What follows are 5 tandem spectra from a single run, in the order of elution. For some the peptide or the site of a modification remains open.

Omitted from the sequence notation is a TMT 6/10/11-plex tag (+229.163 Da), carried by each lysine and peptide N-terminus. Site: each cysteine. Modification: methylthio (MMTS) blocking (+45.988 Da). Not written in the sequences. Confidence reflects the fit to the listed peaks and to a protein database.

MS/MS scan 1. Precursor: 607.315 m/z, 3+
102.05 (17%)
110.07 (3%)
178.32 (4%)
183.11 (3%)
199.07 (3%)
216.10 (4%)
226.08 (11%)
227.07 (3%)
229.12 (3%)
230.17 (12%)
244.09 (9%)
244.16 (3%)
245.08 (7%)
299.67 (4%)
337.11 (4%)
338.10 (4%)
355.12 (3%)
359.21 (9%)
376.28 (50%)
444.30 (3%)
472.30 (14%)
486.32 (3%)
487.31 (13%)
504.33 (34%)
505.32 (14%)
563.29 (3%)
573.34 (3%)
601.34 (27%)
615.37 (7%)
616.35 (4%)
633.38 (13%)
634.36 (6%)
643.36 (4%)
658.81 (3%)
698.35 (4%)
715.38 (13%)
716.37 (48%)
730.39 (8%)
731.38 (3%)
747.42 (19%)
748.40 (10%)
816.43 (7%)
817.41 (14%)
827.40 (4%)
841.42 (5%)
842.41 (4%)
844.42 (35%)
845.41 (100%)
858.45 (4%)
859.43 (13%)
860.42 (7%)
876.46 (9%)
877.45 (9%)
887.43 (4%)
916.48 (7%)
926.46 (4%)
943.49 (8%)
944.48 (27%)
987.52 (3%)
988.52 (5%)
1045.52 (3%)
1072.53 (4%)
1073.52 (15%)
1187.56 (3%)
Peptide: ELEN(+0.98)EVENEQK 0.98
Modifications: deamidation on N4; Formula: C71[13C]8H128N16[15N]2O30; Calculated monoisotopic mass: 1818.9253 Da
Assignments:
102.05 (17%) "immonium E"
110.07 (3%) "?"
178.32 (4%) "?"
183.11 (3%) "?"
199.07 (3%) "?"
216.10 (4%) "int. EN-CO"
226.08 (11%) "int. EN-H2O"
227.07 (3%) "int. EN(+0.98)-H2O"
229.12 (3%) "int. EV"
230.17 (12%) "whole tag"
244.09 (9%) "int. EN"
244.16 (3%) "y2-NH3^2"
245.08 (7%) "int. EN(+0.98)"
299.67 (4%) "?"
337.11 (4%) "?"
338.10 (4%) "?"
355.12 (3%) "?"
359.21 (9%) "b1"
376.28 (50%) "y1"
444.30 (3%) "a2"
472.30 (14%) "b2"
486.32 (3%) "y2-H2O"
487.31 (13%) "y2-NH3"
504.33 (34%) "y2"
505.32 (14%) "?"
563.29 (3%) "?"
573.34 (3%) "a3"
601.34 (27%) "b3"
615.37 (7%) "y3-H2O"
616.35 (4%) "y3-NH3"
633.38 (13%) "y3"
634.36 (6%) "?"
643.36 (4%) "?"
658.81 (3%) "?"
698.35 (4%) "b4-H2O"
715.38 (13%) "?"
716.37 (48%) "b4"
730.39 (8%) "y4-NH3"
731.38 (3%) "?"
747.42 (19%) "y4"
748.40 (10%) "?"
816.43 (7%) "?"
817.41 (14%) "a5"
827.40 (4%) "b5-H2O"
841.42 (5%) "?"
842.41 (4%) "?"
844.42 (35%) "?"
845.41 (100%) "b5"
858.45 (4%) "y5-H2O"
859.43 (13%) "y5-NH3"
860.42 (7%) "?"
876.46 (9%) "y5"
877.45 (9%) "?"
887.43 (4%) "?"
916.48 (7%) "a6"
926.46 (4%) "b6-H2O"
943.49 (8%) "?"
944.48 (27%) "b6"
987.52 (3%) "?"
988.52 (5%) "?"
1045.52 (3%) "a7"
1072.53 (4%) "?"
1073.52 (15%) "b7"
1187.56 (3%) "b8"

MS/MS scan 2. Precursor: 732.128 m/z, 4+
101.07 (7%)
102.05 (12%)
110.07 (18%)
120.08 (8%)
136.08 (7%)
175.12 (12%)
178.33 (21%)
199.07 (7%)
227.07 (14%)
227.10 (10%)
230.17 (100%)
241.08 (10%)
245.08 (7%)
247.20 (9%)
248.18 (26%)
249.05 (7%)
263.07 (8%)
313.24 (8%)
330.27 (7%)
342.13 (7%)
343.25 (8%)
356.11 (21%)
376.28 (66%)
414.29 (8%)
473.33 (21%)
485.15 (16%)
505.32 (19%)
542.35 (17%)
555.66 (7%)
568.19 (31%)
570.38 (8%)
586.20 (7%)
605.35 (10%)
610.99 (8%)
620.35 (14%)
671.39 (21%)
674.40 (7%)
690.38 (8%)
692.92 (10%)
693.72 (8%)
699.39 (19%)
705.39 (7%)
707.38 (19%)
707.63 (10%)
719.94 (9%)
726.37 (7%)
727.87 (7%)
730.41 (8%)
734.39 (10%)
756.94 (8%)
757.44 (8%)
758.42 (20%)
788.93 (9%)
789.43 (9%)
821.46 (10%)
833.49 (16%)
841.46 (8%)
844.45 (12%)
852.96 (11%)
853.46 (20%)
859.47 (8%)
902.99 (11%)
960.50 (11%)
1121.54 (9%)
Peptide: LAQESTM(+15.99)DVENDKQ(+0.98)QLDEK 0.60 / LAQESTM(+15.99)DVENDKQQ(+0.98)LDEK 0.35
Too few site-determining ions to place the modification firmly.
Taxon: Mus musculus
Assignments, assuming the first:
101.07 (7%) "immonium Q"
102.05 (12%) "immonium E"
110.07 (18%) "?"
120.08 (8%) "?"
136.08 (7%) "?"
175.12 (12%) "?"
178.33 (21%) "?"
199.07 (7%) "?"
227.07 (14%) "?"
227.10 (10%) "?"
230.17 (100%) "whole tag"
241.08 (10%) "?"
245.08 (7%) "?"
247.20 (9%) "?"
248.18 (26%) "?"
249.05 (7%) "?"
263.07 (8%) "?"
313.24 (8%) "?"
330.27 (7%) "?"
342.13 (7%) "?"
343.25 (8%) "b1"
356.11 (21%) "?"
376.28 (66%) "y1"
414.29 (8%) "b2"
473.33 (21%) "?"
485.15 (16%) "?"
505.32 (19%) "y2"
542.35 (17%) "b3"
555.66 (7%) "?"
568.19 (31%) "?"
570.38 (8%) "?"
586.20 (7%) "?"
605.35 (10%) "?"
610.99 (8%) "?"
620.35 (14%) "y3"
671.39 (21%) "b4"
674.40 (7%) "y7^2"
690.38 (8%) "?"
692.92 (10%) "?"
693.72 (8%) "?"
699.39 (19%) "?"
705.39 (7%) "?"
707.38 (19%) "?"
707.63 (10%) "?"
719.94 (9%) "?"
726.37 (7%) "?"
727.87 (7%) "parent-NH3^4"
730.41 (8%) "?"
734.39 (10%) "?"
756.94 (8%) "?"
757.44 (8%) "?"
758.42 (20%) "b5"
788.93 (9%) "y9^2"
789.43 (9%) "y9^2 iso1"
821.46 (10%) "?"
833.49 (16%) "?"
841.46 (8%) "b6-H2O"
844.45 (12%) "?"
852.96 (11%) "?"
853.46 (20%) "y10^2"
859.47 (8%) "b6"
902.99 (11%) "y11^2"
960.50 (11%) "y12^2"
1121.54 (9%) "b8"

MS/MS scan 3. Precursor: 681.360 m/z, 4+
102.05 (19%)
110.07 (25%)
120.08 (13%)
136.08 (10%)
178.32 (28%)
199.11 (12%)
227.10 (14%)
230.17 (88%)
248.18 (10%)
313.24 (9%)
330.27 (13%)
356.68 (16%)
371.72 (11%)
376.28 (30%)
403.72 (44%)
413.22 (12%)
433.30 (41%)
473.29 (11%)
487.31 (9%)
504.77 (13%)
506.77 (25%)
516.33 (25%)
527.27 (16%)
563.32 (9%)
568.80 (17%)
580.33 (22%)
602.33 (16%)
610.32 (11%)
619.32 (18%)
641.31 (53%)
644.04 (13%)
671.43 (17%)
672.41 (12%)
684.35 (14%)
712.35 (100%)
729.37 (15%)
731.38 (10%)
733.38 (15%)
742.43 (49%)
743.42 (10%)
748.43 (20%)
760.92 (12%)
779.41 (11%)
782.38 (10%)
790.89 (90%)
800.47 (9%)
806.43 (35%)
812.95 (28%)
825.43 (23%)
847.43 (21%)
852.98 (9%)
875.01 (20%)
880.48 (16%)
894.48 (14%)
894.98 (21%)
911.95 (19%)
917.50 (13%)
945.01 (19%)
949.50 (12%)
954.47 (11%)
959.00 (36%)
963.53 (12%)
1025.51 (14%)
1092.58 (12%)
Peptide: N(-17.03)AENAIEALKEYEPEM(+15.99)GK 0.70
Assignments:
102.05 (19%) "immonium E"
110.07 (25%) "?"
120.08 (13%) "?"
136.08 (10%) "immonium Y"
178.32 (28%) "?"
199.11 (12%) "?"
227.10 (14%) "?"
230.17 (88%) "whole tag"
248.18 (10%) "?"
313.24 (9%) "?"
330.27 (13%) "?"
356.68 (16%) "?"
371.72 (11%) "y5-CH4SO^2"
376.28 (30%) "y1"
403.72 (44%) "y5^2"
413.22 (12%) "?"
433.30 (41%) "y2"
473.29 (11%) "?"
487.31 (9%) "?"
504.77 (13%) "?"
506.77 (25%) "?"
516.33 (25%) "y3-CH4SO"
527.27 (16%) "b3"
563.32 (9%) "?"
568.80 (17%) "?"
580.33 (22%) "y3"
602.33 (16%) "?"
610.32 (11%) "?"
619.32 (18%) "?"
641.31 (53%) "b4"
644.04 (13%) "?"
671.43 (17%) "int. EALK"
672.41 (12%) "?"
684.35 (14%) "a5"
712.35 (100%) "b5"
729.37 (15%) "?"
731.38 (10%) "?"
733.38 (15%) "?"
742.43 (49%) "y5-CH4SO"
743.42 (10%) "?"
748.43 (20%) "b10^2"
760.92 (12%) "?"
779.41 (11%) "int. KEYE"
782.38 (10%) "?"
790.89 (90%) "?"
800.47 (9%) "?"
806.43 (35%) "y5"
812.95 (28%) "b11^2"
825.43 (23%) "b6"
847.43 (21%) "?"
852.98 (9%) "?"
875.01 (20%) "?"
880.48 (16%) "?"
894.48 (14%) "b12^2"
894.98 (21%) "b12^2 iso1"
911.95 (19%) "?"
917.50 (13%) "y12-CH4SO^2"
945.01 (19%) "?"
949.50 (12%) "y12^2"
954.47 (11%) "b7"
959.00 (36%) "b13^2"
963.53 (12%) "?"
1025.51 (14%) "b8"
1092.58 (12%) "?"

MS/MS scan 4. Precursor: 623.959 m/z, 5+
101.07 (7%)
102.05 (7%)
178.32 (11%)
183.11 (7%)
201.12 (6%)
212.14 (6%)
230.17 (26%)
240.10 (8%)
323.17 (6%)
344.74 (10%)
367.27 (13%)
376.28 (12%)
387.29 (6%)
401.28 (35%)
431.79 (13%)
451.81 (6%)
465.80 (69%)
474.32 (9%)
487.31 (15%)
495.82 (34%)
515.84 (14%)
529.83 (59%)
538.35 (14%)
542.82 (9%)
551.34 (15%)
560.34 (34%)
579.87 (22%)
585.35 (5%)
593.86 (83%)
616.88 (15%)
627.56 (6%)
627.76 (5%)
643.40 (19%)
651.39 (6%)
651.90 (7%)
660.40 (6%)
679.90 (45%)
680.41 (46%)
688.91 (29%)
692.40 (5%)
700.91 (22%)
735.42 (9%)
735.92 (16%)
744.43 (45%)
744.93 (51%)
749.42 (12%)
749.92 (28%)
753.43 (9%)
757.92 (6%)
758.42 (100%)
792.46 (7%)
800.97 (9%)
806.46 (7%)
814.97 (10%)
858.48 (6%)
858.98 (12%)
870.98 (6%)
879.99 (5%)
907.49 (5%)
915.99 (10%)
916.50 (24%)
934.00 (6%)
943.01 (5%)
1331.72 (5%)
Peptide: TKLEQQVDDLEGS(-18.01)LEQEKK 0.70 / TKLEQQVDDLE(-18.01)GSLEQEKK 0.15
Too few site-determining ions to place the modification firmly.
Assignments, assuming the first:
101.07 (7%) "immonium Q"
102.05 (7%) "immonium E"
178.32 (11%) "?"
183.11 (7%) "int. S(-18.01)L"
201.12 (6%) "?"
212.14 (6%) "?"
230.17 (26%) "whole tag"
240.10 (8%) "?"
323.17 (6%) "?"
344.74 (10%) "b2^2"
367.27 (13%) "y2^2"
376.28 (12%) "y1"
387.29 (6%) "?"
401.28 (35%) "b3^2"
431.79 (13%) "y3^2"
451.81 (6%) "?"
465.80 (69%) "b4^2"
474.32 (9%) "?"
487.31 (15%) "y4-NH3^2"
495.82 (34%) "y4^2"
515.84 (14%) "?"
529.83 (59%) "b5^2"
538.35 (14%) "?"
542.82 (9%) "?"
551.34 (15%) "y5-H2O^2"
560.34 (34%) "y5^2"
579.87 (22%) "?"
585.35 (5%) "b6-NH3^2"
593.86 (83%) "b6^2"
616.88 (15%) "y6^2"
627.56 (6%) "?"
627.76 (5%) "?"
643.40 (19%) "b7^2"
651.39 (6%) "y7^2"
651.90 (7%) "y7^2 iso1"
660.40 (6%) "?"
679.90 (45%) "y8^2"
680.41 (46%) "y8^2 iso1"
688.91 (29%) "?"
692.40 (5%) "b8-NH3^2"
700.91 (22%) "b8^2"
735.42 (9%) "y9-H2O^2"
735.92 (16%) "y9-H2O^2 iso1"
744.43 (45%) "y9^2"
744.93 (51%) "y9^2 iso1"
749.42 (12%) "b9-H2O^2"
749.92 (28%) "b9-NH3^2"
753.43 (9%) "?"
757.92 (6%) "?"
758.42 (100%) "b9^2"
792.46 (7%) "?"
800.97 (9%) "y10^2"
806.46 (7%) "b10-NH3^2"
814.97 (10%) "b10^2"
858.48 (6%) "y11^2"
858.98 (12%) "y11^2 iso1"
870.98 (6%) "b11-NH3^2"
879.99 (5%) "?"
907.49 (5%) "y12-NH3^2"
915.99 (10%) "y12^2"
916.50 (24%) "?"
934.00 (6%) "b13-NH3^2"
943.01 (5%) "?"
1331.72 (5%) "?"

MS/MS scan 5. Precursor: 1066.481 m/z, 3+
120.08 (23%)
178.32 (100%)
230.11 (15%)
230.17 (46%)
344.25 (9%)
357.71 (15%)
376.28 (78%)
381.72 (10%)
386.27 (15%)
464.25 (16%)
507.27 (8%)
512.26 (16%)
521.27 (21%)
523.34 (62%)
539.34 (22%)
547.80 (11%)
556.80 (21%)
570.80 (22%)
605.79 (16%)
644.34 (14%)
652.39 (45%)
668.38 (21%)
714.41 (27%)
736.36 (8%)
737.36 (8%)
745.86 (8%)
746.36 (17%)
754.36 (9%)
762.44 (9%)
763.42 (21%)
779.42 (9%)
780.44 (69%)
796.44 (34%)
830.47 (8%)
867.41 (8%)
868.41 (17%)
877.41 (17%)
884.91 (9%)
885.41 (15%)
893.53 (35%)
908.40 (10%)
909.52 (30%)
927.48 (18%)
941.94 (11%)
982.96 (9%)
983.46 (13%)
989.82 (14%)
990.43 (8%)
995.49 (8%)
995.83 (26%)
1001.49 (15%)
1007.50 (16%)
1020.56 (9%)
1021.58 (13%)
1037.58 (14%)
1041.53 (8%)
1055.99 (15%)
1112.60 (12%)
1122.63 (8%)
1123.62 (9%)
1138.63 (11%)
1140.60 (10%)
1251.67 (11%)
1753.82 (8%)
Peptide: RAGAEGSS(+79.97)NVFS(+79.97)MFDQTQIQEFK picked at isotope +2 0.65 / RAGAEGS(+79.97)SNVFS(+79.97)MFDQTQIQEFK picked at isotope +2 0.20
Too few site-determining ions to place the modification firmly.
Taxon: Mus musculus
Assignments, assuming the first:
120.08 (23%) "immonium F"
178.32 (100%) "?"
230.11 (15%) "int. QT"
230.17 (46%) "whole tag"
344.25 (9%) "?"
357.71 (15%) "b5^2"
376.28 (78%) "y1"
381.72 (10%) "y4-H2O^2"
386.27 (15%) "b1"
464.25 (16%) "b8-H3PO4^2"
507.27 (8%) "?"
512.26 (16%) "?"
521.27 (21%) "b9-H3PO4^2"
523.34 (62%) "y2"
539.34 (22%) "?"
547.80 (11%) "?"
556.80 (21%) "?"
570.80 (22%) "b10-H3PO4^2"
605.79 (16%) "?"
644.34 (14%) "b11-H3PO4^2"
652.39 (45%) "y3"
668.38 (21%) "?"
714.41 (27%) "b5"
736.36 (8%) "?"
737.36 (8%) "?"
745.86 (8%) "?"
746.36 (17%) "?"
754.36 (9%) "?"
762.44 (9%) "y4-H2O"
763.42 (21%) "y4-NH3"
779.42 (9%) "?"
780.44 (69%) "y4"
796.44 (34%) "?"
830.47 (8%) "?"
867.41 (8%) "?"
868.41 (17%) "?"
877.41 (17%) "?"
884.91 (9%) "?"
885.41 (15%) "?"
893.53 (35%) "y5"
908.40 (10%) "?"
909.52 (30%) "?"
927.48 (18%) "b8-H3PO4"
941.94 (11%) "?"
982.96 (9%) "?"
983.46 (13%) "?"
989.82 (14%) "?"
990.43 (8%) "?"
995.49 (8%) "?"
995.83 (26%) "?"
1001.49 (15%) "?"
1007.50 (16%) "?"
1020.56 (9%) "?"
1021.58 (13%) "y6"
1037.58 (14%) "?"
1041.53 (8%) "b9-H3PO4"
1055.99 (15%) "?"
1112.60 (12%) "?"
1122.63 (8%) "y7"
1123.62 (9%) "?"
1138.63 (11%) "?"
1140.60 (10%) "b10-H3PO4"
1251.67 (11%) "?"
1753.82 (8%) "?"

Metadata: Sampled organism(s): Mus musculus. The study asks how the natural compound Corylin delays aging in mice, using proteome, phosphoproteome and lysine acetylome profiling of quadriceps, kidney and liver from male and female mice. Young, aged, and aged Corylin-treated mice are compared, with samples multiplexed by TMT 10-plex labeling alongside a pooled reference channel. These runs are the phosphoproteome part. The sample: strain: C57BL/6J; material: quadriceps muscle; extract: TiO2 phosphopeptide enrichment (acetyl-lysine flow-through); sex: female; mixed groups: young, aged, aged + Corylin, pooled reference. The peptides come from proteins digested with trypsin. Spectrometer: Orbitrap Fusion Lumos.